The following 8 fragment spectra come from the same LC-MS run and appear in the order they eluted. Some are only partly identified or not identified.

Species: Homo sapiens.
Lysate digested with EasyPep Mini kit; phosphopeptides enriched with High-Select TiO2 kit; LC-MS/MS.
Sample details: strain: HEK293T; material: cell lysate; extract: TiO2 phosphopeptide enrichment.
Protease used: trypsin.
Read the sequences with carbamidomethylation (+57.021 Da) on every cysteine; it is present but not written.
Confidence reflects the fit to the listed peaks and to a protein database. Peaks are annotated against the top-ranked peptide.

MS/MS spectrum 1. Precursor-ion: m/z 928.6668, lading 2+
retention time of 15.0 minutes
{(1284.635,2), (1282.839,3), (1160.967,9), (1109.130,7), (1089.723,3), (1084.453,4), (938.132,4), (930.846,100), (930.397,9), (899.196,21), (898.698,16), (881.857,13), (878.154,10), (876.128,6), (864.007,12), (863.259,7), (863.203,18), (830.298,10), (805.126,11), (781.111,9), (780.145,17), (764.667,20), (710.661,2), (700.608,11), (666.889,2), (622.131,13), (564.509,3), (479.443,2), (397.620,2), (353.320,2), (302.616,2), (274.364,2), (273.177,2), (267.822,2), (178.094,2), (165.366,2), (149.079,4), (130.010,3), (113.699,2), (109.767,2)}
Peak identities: none made
Peptide call: no confident match

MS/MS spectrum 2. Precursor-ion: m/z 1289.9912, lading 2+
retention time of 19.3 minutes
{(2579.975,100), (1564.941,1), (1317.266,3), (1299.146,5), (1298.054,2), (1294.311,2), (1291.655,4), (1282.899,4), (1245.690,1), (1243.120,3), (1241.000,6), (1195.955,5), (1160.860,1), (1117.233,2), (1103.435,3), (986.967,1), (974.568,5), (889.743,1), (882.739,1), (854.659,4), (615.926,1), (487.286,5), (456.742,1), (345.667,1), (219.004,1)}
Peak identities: none made
Peptide call: unknown

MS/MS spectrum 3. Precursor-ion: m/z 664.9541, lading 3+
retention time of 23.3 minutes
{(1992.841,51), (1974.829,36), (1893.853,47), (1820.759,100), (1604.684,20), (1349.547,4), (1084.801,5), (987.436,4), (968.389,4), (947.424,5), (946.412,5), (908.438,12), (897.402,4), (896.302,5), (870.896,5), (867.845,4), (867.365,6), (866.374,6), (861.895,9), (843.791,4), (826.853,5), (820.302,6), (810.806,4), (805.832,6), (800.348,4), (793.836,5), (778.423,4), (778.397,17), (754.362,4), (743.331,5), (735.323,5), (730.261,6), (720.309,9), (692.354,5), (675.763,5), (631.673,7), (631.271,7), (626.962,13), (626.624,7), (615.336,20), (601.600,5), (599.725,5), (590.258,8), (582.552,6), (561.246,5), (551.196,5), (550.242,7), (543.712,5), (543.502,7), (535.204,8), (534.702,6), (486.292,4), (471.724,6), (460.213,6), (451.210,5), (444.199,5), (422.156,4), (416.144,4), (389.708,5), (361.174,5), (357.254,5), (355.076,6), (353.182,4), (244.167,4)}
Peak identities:
- y2 +PK, 244.17
- y3 +I, 357.25
- y4 +E, 486.29
- y5 +E, 615.34
- y6 +Y, 778.40
- y6++, 389.71
- y13, 1604.68
- y14++ +E, 867.37
- y15 +S, 1820.76
- y16++ +A, 946.41
- y16+++, 631.27
- b9++, 460.21
- b10++ +S[+79.9663], 543.71
- y12-H2O++, 743.33
- y13-H2O++, 793.84
- y15-H3PO4++, 861.90
- y16-H3PO4++, 897.40
- b9-H2O++, 451.21
- b10-H2O++, 534.70
- b10-NH3++, 535.20
- b11-NH3++, 599.73
- precursor, 1992.84
- int EYE, 422.16
- int EYEE, 551.20
Peptide call: TASETRSEGS[+79.9663]EYEEIPK
ID confidence: about even
Runners-up: TASETRS[+79.9663]EGSEYEEIPK, less likely; TASET[+79.9663]RSEGSEYEEIPK, less likely; TAS[+79.9663]ETRSEGSEYEEIPK, less likely
The doubt is over which residue is modified.
Protein's organism: Homo sapiens

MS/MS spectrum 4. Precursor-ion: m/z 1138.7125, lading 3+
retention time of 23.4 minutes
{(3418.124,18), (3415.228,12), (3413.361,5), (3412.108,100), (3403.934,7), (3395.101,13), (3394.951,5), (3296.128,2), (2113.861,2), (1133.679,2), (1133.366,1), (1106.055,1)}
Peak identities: none made
Peptide call: unassigned

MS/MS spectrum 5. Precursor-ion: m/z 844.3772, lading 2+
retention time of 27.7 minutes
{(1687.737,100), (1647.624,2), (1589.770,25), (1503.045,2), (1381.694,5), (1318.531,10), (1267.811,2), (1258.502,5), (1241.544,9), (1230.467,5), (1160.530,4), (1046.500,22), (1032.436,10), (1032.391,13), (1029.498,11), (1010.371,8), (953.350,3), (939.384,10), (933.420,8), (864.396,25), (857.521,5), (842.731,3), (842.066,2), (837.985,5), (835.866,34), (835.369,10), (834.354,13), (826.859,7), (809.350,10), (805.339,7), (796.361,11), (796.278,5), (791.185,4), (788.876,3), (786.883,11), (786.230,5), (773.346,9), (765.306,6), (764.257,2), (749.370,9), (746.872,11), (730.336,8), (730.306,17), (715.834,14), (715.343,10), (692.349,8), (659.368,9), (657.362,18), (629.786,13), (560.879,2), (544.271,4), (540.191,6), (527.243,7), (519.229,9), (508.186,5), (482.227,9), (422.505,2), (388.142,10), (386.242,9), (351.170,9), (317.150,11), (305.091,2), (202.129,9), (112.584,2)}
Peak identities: none made
Peptide call: no peptide assigned

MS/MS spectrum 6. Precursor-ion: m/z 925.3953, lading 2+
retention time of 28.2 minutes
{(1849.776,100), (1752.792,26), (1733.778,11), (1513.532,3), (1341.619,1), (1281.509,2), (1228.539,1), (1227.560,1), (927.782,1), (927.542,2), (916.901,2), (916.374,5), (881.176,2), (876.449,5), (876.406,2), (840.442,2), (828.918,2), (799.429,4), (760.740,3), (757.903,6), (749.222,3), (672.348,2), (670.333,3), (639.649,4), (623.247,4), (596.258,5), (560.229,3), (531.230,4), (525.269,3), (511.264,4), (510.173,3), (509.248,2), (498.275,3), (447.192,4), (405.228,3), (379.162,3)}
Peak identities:
- y9, 1227.56
- y10 +N, 1341.62
- b7, 916.37
- precursor-H3PO4++, 876.41
- precursor, 1849.78
Peptide call: FSNCNRHETRY[+79.9663]TGK
ID confidence: less likely
Runners-up: FSNCNRHET[+79.9663]RYTGK, less likely; FSNCNRHETRYT[+79.9663]GK, less likely
The doubt is over which residue is modified.

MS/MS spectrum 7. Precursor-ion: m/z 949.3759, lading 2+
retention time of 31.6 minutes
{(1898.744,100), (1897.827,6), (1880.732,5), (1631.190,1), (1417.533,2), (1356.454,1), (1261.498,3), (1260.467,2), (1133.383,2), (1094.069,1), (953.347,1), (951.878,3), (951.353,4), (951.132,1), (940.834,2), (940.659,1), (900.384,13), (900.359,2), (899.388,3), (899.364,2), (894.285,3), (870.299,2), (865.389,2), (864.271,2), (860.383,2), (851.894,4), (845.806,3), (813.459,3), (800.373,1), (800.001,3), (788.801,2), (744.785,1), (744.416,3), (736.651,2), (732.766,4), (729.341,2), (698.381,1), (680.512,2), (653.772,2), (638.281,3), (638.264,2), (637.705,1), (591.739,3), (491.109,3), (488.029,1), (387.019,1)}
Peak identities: none made
Peptide call: no peptide assigned

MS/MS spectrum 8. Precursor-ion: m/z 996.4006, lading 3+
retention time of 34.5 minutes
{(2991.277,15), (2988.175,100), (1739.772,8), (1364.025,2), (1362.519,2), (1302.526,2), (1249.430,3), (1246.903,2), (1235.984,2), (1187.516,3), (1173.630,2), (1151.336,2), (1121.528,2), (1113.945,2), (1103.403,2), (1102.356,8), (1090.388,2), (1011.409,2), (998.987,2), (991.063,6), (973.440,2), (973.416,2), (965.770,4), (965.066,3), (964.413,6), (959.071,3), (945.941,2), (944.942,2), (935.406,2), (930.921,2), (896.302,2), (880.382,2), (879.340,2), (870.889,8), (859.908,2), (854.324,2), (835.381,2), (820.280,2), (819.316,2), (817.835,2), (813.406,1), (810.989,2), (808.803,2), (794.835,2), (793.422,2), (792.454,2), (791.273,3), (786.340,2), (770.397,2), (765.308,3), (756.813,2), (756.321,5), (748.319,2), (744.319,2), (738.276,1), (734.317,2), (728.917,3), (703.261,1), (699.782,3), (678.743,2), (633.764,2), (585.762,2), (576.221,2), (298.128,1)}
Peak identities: none made
Peptide call: no peptide assigned